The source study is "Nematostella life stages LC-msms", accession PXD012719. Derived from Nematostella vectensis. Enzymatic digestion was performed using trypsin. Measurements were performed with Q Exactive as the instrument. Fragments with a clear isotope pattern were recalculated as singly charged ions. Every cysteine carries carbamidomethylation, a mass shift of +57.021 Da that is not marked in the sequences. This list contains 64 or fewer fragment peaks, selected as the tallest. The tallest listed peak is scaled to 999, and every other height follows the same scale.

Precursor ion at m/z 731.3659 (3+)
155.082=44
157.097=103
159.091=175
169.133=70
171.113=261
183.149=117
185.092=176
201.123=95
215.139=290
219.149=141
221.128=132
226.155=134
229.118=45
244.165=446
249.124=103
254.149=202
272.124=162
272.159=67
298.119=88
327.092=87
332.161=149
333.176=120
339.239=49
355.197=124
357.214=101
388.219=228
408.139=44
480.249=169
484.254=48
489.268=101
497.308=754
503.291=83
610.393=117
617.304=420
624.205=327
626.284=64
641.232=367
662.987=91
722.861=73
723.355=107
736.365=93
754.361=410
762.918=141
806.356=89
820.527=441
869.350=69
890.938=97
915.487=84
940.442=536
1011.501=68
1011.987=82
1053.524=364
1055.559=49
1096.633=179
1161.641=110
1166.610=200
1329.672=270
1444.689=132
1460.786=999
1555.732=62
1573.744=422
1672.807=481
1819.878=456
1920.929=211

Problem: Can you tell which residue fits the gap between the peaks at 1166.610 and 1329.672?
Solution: Taking the difference yields 163.062, in agreement with tyrosine (Y), residue mass 163.063.

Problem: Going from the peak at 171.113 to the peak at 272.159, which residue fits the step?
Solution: Observed 101.046, residue mass 101.048, matched to threonine (T).

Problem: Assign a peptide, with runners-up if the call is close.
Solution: GLTTFVEDYLLWHHFGEK
Est. probability: 0.99

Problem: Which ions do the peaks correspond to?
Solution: immonium W = 159.09; b2 = 171.11; internal VE-CO = 201.12; internal LT = 215.14; internal TF-CO = 221.13; internal VE = 229.12; a3 = 244.17; internal TF = 249.12; b3-H2O = 254.15; b3 = 272.16; y3 = 333.18; b4-H2O = 355.20; internal EDY = 408.14; y4 = 480.25; y5 = 617.30; y6 = 754.36; y7 = 940.44; y16 2+ = 1011.50; y8 = 1053.52; y9 = 1166.61; y10 = 1329.67; y11 = 1444.69; y12-H2O = 1555.73; y12 = 1573.74; y13 = 1672.81; y14 = 1819.88; y15 = 1920.93

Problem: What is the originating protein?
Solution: Protein NDRG3 (NEMVEDRAFT_v1g208197, A7S803), residues 141 to 158.

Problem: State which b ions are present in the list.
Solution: b2 and b3.

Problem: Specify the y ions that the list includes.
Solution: y3, y4, y5, y6, y7, y8, y9, y10, y11, y12, y13, y14, y15 and y16.